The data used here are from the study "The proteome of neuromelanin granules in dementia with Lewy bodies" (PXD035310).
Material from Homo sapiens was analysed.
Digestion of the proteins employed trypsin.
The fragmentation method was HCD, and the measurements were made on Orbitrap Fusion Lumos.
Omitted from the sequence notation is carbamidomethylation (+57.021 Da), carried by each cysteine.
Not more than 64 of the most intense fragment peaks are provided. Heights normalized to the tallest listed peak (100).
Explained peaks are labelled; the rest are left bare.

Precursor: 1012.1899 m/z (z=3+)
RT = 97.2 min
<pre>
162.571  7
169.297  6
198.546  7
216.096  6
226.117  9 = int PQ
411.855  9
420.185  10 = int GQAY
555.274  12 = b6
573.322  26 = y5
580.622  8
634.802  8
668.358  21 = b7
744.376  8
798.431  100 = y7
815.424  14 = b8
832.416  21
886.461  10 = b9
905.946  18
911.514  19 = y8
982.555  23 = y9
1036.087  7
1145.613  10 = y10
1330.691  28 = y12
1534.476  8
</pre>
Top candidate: PSSSPVIFAGGQAYTIQGQYAIPQPDLTK
Match confidence: good, 90%
Calculated monoisotopic mass: 3033.5448 Da; Explained intensity: 71%; Backbone bonds with an ion: 10 of 28; Measured neutral mass: 3033.548 Da